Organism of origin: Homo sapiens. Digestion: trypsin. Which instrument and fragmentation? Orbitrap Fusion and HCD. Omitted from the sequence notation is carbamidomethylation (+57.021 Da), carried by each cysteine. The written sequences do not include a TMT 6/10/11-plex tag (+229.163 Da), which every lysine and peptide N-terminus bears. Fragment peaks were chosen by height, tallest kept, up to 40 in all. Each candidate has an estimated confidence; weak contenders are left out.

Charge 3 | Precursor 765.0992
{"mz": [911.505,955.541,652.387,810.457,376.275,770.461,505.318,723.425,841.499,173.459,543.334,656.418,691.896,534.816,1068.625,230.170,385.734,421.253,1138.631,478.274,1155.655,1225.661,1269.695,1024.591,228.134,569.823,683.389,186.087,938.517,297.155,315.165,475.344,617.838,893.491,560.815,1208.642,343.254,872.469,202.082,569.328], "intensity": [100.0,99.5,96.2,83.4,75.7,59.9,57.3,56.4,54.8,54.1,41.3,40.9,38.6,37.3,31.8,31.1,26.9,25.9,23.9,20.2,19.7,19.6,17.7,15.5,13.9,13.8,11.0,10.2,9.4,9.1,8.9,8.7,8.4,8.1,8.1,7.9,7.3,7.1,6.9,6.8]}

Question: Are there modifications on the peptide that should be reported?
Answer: No modifications to list.

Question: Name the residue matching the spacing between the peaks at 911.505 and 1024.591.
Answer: Here the gap is 113.086, a match for leucine or isoleucine (L/I) with its residue mass of 113.084.

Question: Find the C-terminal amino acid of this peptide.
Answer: It is lysine (K).

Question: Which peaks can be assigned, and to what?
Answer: y1 (376.275), y2 (505.318), y3 (652.387), y4 (723.425), y5 (810.457), y6 (911.505), y7 (1024.591), y8 (1138.631), y8^2 (569.823), y9 (1225.661), b1 (343.254), b3 (543.334), b4 (656.418), b5 (770.461), b6 (841.499), b7 (955.541), b8 (1068.625), b9 (1155.655), b10 (1269.695), y6-18 (893.491), y8-18^2 (560.815), y9-17 (1208.642), b7-17 (938.517), int. NA (186.087), int. SN (202.082), int. LN (228.134), int. NLS-18 (297.155), int. NLS (315.165), whole tag (230.170)

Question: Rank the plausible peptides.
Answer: IAELNANLSNLTSAFEK [0.99]

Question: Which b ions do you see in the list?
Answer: b1, b3, b4, b5, b6, b7, b8, b9 and b10.

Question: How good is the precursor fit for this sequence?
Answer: m/z calculated: 765.0983. Resulting error: +1.2 ppm.

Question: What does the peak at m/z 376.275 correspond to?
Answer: That peak, m/z 376.275, is y1: the last residue (K), charge 1+.

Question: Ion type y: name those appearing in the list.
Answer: y1, y2, y3, y4, y5, y6, y7, y8 and y9.